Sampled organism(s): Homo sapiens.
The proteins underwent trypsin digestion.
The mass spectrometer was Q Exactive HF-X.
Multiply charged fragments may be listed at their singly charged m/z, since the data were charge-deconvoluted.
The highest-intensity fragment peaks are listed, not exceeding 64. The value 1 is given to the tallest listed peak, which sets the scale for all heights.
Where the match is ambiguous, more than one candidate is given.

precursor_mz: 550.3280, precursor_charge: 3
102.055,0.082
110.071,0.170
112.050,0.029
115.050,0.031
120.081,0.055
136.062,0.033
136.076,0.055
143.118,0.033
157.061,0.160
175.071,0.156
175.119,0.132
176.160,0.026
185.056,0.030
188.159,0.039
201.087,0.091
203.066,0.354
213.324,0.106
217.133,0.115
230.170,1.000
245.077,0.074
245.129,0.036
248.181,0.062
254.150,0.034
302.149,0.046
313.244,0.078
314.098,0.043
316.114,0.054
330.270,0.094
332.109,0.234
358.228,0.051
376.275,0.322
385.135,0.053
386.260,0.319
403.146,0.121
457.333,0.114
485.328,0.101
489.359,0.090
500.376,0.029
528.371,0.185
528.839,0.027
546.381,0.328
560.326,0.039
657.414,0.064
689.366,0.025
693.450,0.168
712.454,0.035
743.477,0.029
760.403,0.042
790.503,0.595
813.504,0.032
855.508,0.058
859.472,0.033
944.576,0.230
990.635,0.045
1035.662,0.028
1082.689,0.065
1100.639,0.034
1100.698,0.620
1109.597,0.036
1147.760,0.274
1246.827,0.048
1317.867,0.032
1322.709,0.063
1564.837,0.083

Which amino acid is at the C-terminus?
It is lysine (K).

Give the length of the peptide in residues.
It contains 11 residues.

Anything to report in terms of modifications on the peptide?
Yes, this peptide carries a TMT 6/10/11-plex tag on K6 and a TMT 6/10/11-plex tag on K11.

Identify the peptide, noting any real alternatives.
SDEAVK(+229.16)PFGLK(+229.16), 0.99

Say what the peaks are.
* 376.275 = y1 +K(+229.16)
* 489.359 = y2 +L
* 546.381 = y3 +G
* 693.450 = y4 +F
* 790.503 = y5 +P
* 1147.760 = y6 +K(+229.16)
* 1246.827 = y7 +V
* 1317.867 = y8 +A
* 203.066 = b2 +SD
* 332.109 = b3 +E
* 403.146 = b4 +A
* 859.472 = b6 +VK(+229.16)
* 528.371 = y3-H2O
* 185.056 = b2-H2O
* 314.098 = b3-H2O
* 385.135 = b4-H2O
* 175.071 = a2
* 302.149 = internal PFG
* 316.114 = internal DEA
* 657.414 = internal EAVK(+229.16)
* 102.055 = immonium E
* 120.081 = immonium F
* 230.170 = whole tag